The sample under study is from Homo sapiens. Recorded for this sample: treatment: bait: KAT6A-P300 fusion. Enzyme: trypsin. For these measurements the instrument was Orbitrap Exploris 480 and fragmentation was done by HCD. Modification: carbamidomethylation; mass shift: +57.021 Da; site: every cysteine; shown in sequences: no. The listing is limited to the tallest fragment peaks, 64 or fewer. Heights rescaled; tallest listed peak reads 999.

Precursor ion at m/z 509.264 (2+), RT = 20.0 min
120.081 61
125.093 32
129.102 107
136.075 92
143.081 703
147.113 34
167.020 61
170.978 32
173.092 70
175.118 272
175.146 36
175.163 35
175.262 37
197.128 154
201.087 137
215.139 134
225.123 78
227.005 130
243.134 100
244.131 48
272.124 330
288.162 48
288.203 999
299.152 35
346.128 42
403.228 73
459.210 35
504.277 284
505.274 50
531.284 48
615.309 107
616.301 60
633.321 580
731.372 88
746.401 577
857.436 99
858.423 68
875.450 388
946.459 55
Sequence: AAELETDIR
Assignment confidence: 0.99
Elemental formula: C42H72N12O17
Theoretical neutral mass: 1016.5138 Da
Share of listed intensity explained: 80%
Backbone bonds with an ion: 7 of 8
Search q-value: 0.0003
Protein: Pre-mRNA-processing factor 6 (PRPF6, O94906)
Interpreted peaks: {"y1": 175.118, "y2": 288.203, "y3": 403.228, "y4": 504.277, "y5": 633.321, "y6": 746.401, "y7": 875.450, "b2": 143.081, "b3": 272.124, "y5-NH3": 616.301, "y7-H2O": 857.436, "y7-NH3": 858.423, "a3": 244.131, "int. AE-CO": 173.092, "int. AE": 201.087, "int. EL-CO": 215.139, "int. EL-H2O": 225.123, "int. EL": 243.134, "int. LETD": 459.210}